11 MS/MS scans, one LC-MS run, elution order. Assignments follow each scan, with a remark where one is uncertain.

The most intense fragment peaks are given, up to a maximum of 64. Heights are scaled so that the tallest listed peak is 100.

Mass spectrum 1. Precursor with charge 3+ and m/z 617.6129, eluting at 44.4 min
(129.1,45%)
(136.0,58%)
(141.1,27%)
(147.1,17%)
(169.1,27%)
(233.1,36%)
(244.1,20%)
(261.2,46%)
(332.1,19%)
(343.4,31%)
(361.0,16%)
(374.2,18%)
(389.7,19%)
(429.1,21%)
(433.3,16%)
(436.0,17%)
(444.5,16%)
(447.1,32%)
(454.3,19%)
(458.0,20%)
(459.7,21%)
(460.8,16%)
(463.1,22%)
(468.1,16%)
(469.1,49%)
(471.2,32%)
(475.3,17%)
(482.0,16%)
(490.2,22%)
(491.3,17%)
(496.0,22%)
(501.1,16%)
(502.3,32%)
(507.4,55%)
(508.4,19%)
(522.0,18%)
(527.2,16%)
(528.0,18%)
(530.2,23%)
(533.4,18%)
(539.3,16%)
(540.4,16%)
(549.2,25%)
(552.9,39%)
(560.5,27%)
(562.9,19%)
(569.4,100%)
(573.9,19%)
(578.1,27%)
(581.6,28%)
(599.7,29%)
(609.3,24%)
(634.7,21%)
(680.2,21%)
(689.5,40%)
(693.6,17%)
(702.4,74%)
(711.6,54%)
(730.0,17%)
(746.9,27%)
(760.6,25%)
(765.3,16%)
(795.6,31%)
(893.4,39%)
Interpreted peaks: 129.1 (y1-H2O) | 136.0 (Imm-Y) | 147.1 (y1) | 233.1 (a2) | 261.2 (b2) | 332.1 (b3) | 429.1 (b4) | 507.4 (y14^3) | 533.4 (y5) | 549.2 (y10^2) | 711.6 (y13^2 or y14-H3PO4^2) | 760.6 (y14^2) | 795.6 (y16-H3PO4^2 or y15^2)
Assignment: YPAPGTS(ph)PSHNEGNSKK (70%); YPAPGT(ph)SPSHNEGNSKK (15%); YPAPGTSPS(ph)HNEGNSKK (10%)
Positional isomers that this scan does not fully resolve.
Organism: Saccharomyces cerevisiae

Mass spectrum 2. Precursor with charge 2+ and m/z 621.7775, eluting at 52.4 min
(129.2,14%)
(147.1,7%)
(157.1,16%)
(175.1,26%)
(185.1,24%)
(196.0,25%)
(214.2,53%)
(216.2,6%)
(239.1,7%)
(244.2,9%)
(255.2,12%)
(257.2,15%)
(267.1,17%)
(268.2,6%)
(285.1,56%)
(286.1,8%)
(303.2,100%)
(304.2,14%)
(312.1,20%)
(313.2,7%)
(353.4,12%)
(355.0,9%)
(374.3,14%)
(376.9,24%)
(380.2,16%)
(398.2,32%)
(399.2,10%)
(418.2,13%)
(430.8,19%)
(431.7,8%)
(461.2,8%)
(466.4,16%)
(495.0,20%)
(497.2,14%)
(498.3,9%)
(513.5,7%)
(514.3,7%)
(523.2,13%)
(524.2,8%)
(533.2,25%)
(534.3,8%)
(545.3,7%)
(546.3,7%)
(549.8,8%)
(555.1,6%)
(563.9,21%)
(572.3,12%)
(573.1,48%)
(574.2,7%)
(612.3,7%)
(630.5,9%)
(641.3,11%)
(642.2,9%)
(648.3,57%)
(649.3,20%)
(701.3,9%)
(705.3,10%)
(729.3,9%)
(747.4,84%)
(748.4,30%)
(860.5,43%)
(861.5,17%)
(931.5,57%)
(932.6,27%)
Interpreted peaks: 157.1 (b2-H3PO4 or y1-H2O) | 175.1 (y1) | 214.2 (b3-H3PO4) | 255.2 (b2) | 285.1 (b4-H3PO4) | 303.2 (y2) | 312.1 (b3) | 374.3 (y6^2) | 398.2 (b5-H3PO4) | 399.2 (b5-H3PO4 13C) | 418.2 (y3) | 430.8 (y7^2) | 466.4 (y8^2) | 495.0 (y9^2) | 497.2 (b6-H3PO4) | 533.2 (y4) | 534.3 (y4 13C) | 573.1 (p-H3PO4^2) | 612.3 (b7-H3PO4) | 648.3 (y5) | 649.3 (y5 13C) | 729.3 (y6-H2O) | 747.4 (y6) | 748.4 (y6 13C) | 860.5 (y7) | 861.5 (y7 13C) | 931.5 (y8) | 932.6 (y8 13C)
Assignment: SS(ph)GALVDDDKR (75%); S(ph)SGALVDDDKR (25%)
Positional isomers that this scan does not fully resolve.
Organism: Saccharomyces cerevisiae

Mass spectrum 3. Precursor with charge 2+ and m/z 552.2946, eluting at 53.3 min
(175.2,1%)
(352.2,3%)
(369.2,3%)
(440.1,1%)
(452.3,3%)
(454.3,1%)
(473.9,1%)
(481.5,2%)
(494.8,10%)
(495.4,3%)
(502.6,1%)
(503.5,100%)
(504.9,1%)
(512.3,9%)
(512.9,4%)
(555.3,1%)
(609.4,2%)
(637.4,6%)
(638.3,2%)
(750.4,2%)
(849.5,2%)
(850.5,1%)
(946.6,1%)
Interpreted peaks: 175.2 (y1) | 452.3 (b4-H3PO4) | 503.5 (p-H3PO4^2) | 750.4 (y8-H3PO4) | 849.5 (y9-H3PO4)
Assignment: RVIT(ph)GGAPPR (99%)
Formula: C44H79N16O15P
Theoretical neutral mass: 1102.5648 Da
Organism: Saccharomyces cerevisiae

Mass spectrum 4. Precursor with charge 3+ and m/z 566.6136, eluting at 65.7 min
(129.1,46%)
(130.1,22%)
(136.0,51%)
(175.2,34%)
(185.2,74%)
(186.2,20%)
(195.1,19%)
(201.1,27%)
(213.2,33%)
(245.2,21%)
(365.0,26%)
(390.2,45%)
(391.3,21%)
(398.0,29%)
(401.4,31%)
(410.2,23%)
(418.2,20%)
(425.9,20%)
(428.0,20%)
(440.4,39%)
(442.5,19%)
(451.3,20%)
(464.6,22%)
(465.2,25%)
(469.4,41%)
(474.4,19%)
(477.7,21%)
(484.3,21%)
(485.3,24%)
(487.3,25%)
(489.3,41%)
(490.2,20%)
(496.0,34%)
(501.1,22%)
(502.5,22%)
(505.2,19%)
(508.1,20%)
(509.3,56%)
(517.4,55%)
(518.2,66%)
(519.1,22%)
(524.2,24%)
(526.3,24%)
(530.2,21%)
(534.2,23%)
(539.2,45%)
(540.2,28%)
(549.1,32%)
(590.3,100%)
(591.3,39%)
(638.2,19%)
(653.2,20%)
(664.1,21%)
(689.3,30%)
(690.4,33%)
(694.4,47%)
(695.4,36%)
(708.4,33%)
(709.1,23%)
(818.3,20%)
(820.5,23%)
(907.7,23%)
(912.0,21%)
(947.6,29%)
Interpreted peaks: 129.1 (y1-H2O) | 245.2 (y2-NH3) | 390.2 (y3) | 440.4 (b4) | 451.3 (y8-H3PO4^2) | 496.0 (b9-H2O^2) | 505.2 (b9^2) | 518.2 (y4) | 519.1 (y4 13C) | 524.2 (y14^3 or b5-NH3) | 534.2 (p-H3PO4^3) | 690.4 (y6) | 818.3 (y7)
Assignment: QPITTAST(ph)QATQKDK (40%); QPITTAS(ph)TQATQKDK (25%); QPIT(ph)TASTQATQKDK (20%); QPITT(ph)ASTQATQKDK (5%)
Positional isomers that this scan does not fully resolve.
Organism: Saccharomyces cerevisiae

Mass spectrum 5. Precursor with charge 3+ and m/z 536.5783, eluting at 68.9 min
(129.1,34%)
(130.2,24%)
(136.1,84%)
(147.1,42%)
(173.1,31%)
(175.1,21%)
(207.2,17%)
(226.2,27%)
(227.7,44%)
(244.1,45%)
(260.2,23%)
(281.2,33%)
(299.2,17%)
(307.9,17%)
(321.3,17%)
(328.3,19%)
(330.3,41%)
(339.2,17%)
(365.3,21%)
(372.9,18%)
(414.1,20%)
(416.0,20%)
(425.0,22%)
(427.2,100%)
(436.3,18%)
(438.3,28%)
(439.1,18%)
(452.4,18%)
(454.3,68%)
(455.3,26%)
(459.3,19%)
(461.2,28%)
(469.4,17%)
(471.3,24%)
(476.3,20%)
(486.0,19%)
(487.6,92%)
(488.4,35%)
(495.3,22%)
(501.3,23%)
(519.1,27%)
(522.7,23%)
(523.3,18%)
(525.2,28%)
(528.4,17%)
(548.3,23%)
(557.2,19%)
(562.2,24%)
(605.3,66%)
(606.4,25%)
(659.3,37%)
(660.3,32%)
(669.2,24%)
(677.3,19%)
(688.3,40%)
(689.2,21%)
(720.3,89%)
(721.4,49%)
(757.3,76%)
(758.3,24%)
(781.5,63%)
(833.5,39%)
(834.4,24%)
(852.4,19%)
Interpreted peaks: 129.1 (a1 or y1-H2O) | 136.1 (Imm-Y) | 147.1 (y1) | 226.2 (b2-H2O) | 244.1 (b2) | 260.2 (y2) | 339.2 (b6-H3PO4^2) | 427.2 (b4-H3PO4) | 461.2 (y4 or y9^2) | 525.2 (b4) | 548.3 (y5) | 605.3 (y6) | 606.4 (y6 13C) | 677.3 (b6-H3PO4 or y13-H3PO4^2) | 688.3 (b5) | 689.2 (b5 13C) | 720.3 (y7) | 721.4 (y7 13C) | 757.3 (b6-H2O) | 758.3 (b6-H2O 13C) | 833.5 (y8) | 834.4 (y8 13C)
Assignment: RSS(ph)NYSLDGSNSLK (70%); RS(ph)SNYSLDGSNSLK (30%)
Positional isomers that this scan does not fully resolve.
Organism: Saccharomyces cerevisiae

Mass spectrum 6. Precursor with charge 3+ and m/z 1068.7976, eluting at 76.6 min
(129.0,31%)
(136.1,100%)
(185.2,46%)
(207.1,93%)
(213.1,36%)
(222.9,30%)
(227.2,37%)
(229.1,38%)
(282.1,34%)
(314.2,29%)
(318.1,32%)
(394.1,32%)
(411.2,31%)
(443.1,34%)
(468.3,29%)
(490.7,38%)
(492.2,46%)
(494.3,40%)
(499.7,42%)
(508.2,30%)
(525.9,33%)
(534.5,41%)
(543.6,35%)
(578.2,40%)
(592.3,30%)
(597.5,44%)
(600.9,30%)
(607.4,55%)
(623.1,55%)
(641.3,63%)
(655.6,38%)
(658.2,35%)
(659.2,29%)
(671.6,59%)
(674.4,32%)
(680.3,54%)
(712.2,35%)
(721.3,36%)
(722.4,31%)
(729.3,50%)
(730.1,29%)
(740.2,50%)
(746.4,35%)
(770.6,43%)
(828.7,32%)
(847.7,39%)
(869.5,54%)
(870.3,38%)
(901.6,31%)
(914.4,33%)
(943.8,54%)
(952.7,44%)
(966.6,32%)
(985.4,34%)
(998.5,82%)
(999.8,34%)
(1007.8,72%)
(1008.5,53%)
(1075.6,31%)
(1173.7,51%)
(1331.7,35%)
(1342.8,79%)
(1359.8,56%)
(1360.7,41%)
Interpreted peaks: 207.1 (y2) | 229.1 (a2) | 394.1 (b3) | 508.2 (b9^2) | 746.4 (b6) | 901.6 (b17^2) | 1173.7 (b11 or y10) | 1359.8 (b13) | 1360.7 (b13 13C)
Assignment: QQHRPVPATSAGEPTDETEPESDT(ph)EVETS (35%); QQHRPVPATSAGEPTDETEPES(ph)DTEVETS (35%); QQHRPVPATSAGEPTDET(ph)EPESDTEVETS (15%); something unlisted (15%)
Positional isomers that this scan does not fully resolve.
Organism: Saccharomyces cerevisiae

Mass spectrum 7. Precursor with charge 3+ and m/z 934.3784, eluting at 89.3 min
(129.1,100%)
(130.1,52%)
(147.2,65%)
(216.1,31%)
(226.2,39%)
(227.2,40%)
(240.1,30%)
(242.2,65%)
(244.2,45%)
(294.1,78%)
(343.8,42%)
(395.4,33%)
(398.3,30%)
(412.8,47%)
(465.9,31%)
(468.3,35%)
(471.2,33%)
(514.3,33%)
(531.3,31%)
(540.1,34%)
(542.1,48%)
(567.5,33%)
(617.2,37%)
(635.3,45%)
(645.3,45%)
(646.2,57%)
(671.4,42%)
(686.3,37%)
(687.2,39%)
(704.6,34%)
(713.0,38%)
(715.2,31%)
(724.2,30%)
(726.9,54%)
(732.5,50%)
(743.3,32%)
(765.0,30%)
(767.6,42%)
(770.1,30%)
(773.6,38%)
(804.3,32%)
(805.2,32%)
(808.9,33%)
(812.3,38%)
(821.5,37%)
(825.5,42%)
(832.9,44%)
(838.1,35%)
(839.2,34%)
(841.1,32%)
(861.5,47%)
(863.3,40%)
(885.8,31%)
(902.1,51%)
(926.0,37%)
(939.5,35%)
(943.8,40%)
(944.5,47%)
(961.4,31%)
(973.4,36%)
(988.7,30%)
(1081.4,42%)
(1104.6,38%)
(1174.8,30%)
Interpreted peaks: 147.2 (y1) | 216.1 (a2) | 244.2 (b2) | 294.1 (y2) | 395.4 (y3) | 542.1 (y4) | 645.3 (b7-H3PO4) | 743.3 (b7) | 767.6 (y6) | 825.5 (b17-H3PO4^2) | 902.1 (p-H3PO4^3) | 939.5 (y8) | 944.5 (b9) | 1081.4 (b22-H3PO4^2)
Assignment: SRGS(ph)FGASNNGDGDDDDDDGPKFTFK (80%); S(ph)RGSFGASNNGDGDDDDDDGPKFTFK (15%)
Positional isomers that this scan does not fully resolve.
Organism: Saccharomyces cerevisiae

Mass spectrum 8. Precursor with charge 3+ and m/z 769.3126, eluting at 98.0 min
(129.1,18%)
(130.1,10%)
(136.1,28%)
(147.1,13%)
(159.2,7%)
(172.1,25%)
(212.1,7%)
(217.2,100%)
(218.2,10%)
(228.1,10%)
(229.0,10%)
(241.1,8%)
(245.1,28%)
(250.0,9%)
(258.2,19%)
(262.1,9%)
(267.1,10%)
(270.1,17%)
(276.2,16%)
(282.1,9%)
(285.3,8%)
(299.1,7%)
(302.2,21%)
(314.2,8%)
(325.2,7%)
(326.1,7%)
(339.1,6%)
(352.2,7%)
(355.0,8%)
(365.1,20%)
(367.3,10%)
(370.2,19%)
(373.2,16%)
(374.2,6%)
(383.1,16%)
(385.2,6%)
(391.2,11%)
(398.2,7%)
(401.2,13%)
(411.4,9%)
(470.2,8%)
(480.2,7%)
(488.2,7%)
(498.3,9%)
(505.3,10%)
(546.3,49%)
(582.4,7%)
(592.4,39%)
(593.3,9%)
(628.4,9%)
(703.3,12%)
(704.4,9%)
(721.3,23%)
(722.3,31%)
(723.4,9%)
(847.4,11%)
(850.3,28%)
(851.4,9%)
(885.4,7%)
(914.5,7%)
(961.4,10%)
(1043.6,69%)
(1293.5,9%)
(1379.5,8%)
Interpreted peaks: 129.1 (y1-H2O) | 147.1 (y1) | 217.2 (a2) | 245.1 (b2) | 276.2 (y2) | 302.2 (b3) | 373.2 (y3-H2O or a4) | 383.1 (b4-H2O) | 391.2 (y3) | 401.2 (b4) | 488.2 (y4-NH3) | 505.3 (y4) | 582.4 (y10-H3PO4^2) | 592.4 (y5) | 593.3 (y5 13C) | 628.4 (b6) | 703.3 (y6-H2O) | 721.3 (y6) | 850.3 (y7) | 851.4 (y7 13C) | 961.4 (y8-H2O) | 1379.5 (y12-H3PO4)
Assignment: MIGVLNNSSES(ph)DEEESNDEK (60%); MIGVLNNSS(ph)ESDEEESNDEK (20%); MIGVLNNS(ph)SESDEEESNDEK (15%)
Positional isomers that this scan does not fully resolve.
Organism: Saccharomyces cerevisiae

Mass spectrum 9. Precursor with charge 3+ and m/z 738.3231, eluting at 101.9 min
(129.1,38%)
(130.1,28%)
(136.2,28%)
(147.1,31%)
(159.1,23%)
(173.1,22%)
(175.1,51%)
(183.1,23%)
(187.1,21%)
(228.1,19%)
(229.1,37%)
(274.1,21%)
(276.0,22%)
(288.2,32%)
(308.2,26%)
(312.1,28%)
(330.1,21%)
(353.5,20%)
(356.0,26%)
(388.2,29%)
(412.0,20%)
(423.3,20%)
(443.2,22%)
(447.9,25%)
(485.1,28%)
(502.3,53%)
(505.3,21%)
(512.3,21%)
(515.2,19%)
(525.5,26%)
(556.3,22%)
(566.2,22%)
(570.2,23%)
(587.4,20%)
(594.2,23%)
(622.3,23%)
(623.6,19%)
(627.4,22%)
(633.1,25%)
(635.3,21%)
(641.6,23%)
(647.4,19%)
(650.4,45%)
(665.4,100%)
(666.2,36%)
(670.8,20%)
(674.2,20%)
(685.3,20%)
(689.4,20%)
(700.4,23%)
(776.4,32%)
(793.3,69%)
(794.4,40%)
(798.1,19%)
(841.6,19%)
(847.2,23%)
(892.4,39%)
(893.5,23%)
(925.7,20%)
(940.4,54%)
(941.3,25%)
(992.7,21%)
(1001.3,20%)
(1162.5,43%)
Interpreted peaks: 136.2 (Imm-Y) | 147.1 (a2) | 175.1 (y1 or b2) | 274.1 (y2) | 356.0 (b3) | 388.2 (y3) | 502.3 (y4) | 566.2 (b5) | 635.3 (b6-H2O) | 665.4 (y5) | 666.2 (y5 13C) | 793.3 (y6) | 794.4 (y6 13C) | 940.4 (y7) | 941.3 (y7 13C)
Assignment: SST(ph)PLSGAASSSC(cam)FQYNNVR (20%); SSTPLSGAAS(ph)SSC(cam)FQYNNVR (20%); SSTPLSGAASS(ph)SC(cam)FQYNNVR (15%); SSTPLS(ph)GAASSSC(cam)FQYNNVR (15%); something unlisted (30%)
Positional isomers that this scan does not fully resolve.

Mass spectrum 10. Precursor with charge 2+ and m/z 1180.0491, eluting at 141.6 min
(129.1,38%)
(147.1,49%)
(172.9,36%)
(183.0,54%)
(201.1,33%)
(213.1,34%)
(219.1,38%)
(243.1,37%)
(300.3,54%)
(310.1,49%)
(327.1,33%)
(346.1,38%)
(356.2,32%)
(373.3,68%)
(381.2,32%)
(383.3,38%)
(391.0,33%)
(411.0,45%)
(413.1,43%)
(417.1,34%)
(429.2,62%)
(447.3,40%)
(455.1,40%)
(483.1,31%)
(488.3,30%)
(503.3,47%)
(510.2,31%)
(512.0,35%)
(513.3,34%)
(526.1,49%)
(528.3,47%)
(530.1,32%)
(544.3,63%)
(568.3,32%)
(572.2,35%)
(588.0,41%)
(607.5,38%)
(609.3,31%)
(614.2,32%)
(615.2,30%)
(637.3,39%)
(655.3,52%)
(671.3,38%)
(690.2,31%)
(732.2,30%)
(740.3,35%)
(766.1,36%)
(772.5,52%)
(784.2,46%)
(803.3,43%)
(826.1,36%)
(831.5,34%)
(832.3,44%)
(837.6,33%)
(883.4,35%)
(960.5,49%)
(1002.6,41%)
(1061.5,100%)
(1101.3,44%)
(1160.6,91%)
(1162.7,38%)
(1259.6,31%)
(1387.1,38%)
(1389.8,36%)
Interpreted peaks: 129.1 (y1-H2O) | 147.1 (y1) | 201.1 (b2) | 373.3 (y3) | 831.5 (y7) | 960.5 (y8) | 1061.5 (y9) | 1160.6 (y10) | 1259.6 (y11)
Assignment: VTES(ph)ETEDEVVTESELELIK (50%); VTESET(ph)EDEVVTESELELIK (40%); VT(ph)ESETEDEVVTESELELIK (5%)
Positional isomers that this scan does not fully resolve.
Organism: Saccharomyces cerevisiae

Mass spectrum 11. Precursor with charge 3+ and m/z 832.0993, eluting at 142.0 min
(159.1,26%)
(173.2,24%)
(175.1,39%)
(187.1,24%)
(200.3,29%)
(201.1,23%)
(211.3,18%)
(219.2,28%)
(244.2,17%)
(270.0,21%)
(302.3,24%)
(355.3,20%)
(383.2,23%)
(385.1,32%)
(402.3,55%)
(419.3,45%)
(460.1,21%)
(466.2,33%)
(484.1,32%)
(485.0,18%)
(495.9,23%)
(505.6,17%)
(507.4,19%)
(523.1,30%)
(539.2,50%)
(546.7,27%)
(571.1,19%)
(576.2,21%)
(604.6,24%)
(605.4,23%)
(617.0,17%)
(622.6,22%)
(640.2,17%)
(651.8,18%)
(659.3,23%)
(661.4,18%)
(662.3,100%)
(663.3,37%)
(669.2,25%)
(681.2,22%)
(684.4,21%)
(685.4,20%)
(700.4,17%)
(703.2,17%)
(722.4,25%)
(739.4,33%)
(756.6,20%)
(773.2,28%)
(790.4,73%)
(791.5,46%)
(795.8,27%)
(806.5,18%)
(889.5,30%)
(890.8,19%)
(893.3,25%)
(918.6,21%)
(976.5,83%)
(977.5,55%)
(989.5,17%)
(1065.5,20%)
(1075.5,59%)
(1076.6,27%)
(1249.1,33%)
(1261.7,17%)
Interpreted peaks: 173.2 (a2) | 175.1 (y1) | 302.3 (b3) | 419.3 (y3) | 651.8 (b12-H2O^2) | 662.3 (y6) | 663.3 (y6 13C) | 790.4 (y7) | 791.5 (y7 13C) | 889.5 (y8) | 976.5 (y9) | 977.5 (y9 13C) | 989.5 (b19^2 or b20-H3PO4^2) | 1075.5 (y10) | 1076.6 (y10 13C) | 1261.7 (y12)
Assignment: SLTTVQS(ph)PPLESVVSVQGSVPFR (70%); SLTT(ph)VQSPPLESVVSVQGSVPFR (15%); SLTTVQSPPLES(ph)VVSVQGSVPFR (10%)
Positional isomers that this scan does not fully resolve.
Organism: Saccharomyces cerevisiae

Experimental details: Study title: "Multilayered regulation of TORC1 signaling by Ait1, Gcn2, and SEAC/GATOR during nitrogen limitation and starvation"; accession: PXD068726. The sample comes from Saccharomyces cerevisiae. Proteins reduced/alkylated (TCEP, iodoacetamide), digested with LysC then trypsin, C18 desalted, phosphopeptides enriched with Ti(IV)-IMAC (flow-through kept for total protein); label-free LC-MS/MS on Orbitrap Fusion Lumos. Digest: trypsin. These spectra were measured on Orbitrap Fusion Lumos. Fragment m/z values are accurate only to about 0.5.